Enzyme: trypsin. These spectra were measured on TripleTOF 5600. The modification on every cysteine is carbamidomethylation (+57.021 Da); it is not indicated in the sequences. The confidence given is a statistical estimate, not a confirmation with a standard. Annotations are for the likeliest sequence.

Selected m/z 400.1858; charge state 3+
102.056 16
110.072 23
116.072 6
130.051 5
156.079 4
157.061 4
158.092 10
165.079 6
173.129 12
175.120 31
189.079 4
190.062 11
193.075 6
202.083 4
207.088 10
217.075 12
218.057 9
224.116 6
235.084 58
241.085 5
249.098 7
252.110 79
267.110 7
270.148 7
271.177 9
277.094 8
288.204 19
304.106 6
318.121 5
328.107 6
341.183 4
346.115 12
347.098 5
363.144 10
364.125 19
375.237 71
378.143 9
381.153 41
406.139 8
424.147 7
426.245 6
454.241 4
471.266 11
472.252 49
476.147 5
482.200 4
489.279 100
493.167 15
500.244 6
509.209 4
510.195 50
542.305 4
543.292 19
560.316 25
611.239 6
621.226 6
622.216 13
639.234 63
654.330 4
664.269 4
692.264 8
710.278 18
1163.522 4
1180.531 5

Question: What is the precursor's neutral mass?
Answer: The calculation (m/z − 1.00728) × 3 returns 1197.536 Da.

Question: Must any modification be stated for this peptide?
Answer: No, none.

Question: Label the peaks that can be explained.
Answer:
y(4)+ 489.28
b(2)+ 252.11
y(3)+ 375.24
b(5)+ 639.23
b(2)-NH3+ 235.08
b(4)+ 510.20
y(4)-NH3+ 472.25
b(3)+ 381.15
y(1)+ 175.12
y(5)+ 560.32
immonium H 110.07
y(2)+ 288.20
y(5)-NH3+ 543.29
b(3)-NH3+ 364.13
b(6)+ 710.28
immonium E 102.06
b(4)-NH3+ 493.17
b(5)-NH3+ 622.22
y(4)-H2O+ 471.27
b(3)-H2O+ 363.14
y(1)-NH3+ 158.09
y(2)-NH3+ 271.18
b(6)-H2O+ 692.26
internal HE-H2O 249.10
internal HE 267.11
a(2)+ 224.12
a(5)+ 611.24
b(5)-H2O+ 621.23
a(4)+ 482.20
y(5)-H2O+ 542.31
internal NS 202.08

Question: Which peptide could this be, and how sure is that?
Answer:
1. NHEEEANSLR (very strong, 99%)